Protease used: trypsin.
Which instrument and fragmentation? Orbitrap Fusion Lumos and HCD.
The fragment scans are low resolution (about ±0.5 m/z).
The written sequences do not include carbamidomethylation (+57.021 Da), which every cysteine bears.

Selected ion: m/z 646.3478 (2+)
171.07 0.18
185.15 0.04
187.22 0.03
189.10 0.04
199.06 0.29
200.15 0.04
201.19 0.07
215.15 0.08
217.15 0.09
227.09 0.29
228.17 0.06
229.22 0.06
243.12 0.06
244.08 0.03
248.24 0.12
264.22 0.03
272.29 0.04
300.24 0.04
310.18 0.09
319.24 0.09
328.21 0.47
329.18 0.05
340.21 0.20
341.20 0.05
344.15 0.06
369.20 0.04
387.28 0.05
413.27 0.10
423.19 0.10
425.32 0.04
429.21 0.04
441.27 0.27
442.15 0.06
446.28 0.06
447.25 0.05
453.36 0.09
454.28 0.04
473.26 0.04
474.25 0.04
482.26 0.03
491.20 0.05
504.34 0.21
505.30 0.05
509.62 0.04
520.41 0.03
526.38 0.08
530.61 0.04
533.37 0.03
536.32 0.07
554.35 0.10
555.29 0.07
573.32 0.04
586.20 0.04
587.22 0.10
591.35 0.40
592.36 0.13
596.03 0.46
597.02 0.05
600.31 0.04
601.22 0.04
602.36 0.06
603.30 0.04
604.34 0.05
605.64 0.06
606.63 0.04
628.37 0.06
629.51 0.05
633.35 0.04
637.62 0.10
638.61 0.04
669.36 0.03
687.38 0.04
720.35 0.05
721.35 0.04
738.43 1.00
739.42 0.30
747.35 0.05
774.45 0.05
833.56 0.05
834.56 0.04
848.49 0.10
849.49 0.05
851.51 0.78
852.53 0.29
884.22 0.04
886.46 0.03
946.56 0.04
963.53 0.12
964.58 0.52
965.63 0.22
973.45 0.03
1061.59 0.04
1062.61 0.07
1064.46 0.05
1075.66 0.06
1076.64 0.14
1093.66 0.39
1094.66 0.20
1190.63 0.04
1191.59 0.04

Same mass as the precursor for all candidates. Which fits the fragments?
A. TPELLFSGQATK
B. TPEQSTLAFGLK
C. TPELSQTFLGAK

TPELLFSGQATK, listed as A. b and y ions with a match: 17 for A, 6 for B and 8 for C.

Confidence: 0.99
Fragment ions:
- 171.07: a2
- 199.06: b2
- 248.24: y2
- 300.24: a3
- 310.18: b3-H2O
- 319.24: y3
- 328.21: b3
- 413.27: a4
- 423.19: b4-H2O
- 441.27: b4
- 442.15: b4 isotope
- 504.34: y5
- 505.30: y5 isotope
- 526.38: a5
- 536.32: b5-H2O
- 554.35: b5
- 573.32: y6-H2O
- 591.35: y6
- 592.36: y6 isotope
- 596.03: y11++
- 637.62: prec-H2O++
- 720.35: y7-H2O
- 738.43: y7
- 739.42: y7 isotope
- 833.56: y8-H2O
- 851.51: y8
- 852.53: y8 isotope
- 946.56: y9-H2O
- 964.58: y9
- 965.63: y9 isotope
- 973.45: b9
- 1075.66: y10-H2O
- 1076.64: y10-NH3
- 1093.66: y10
- 1094.66: y10 isotope
- 1190.63: y11
- 1191.59: y11 isotope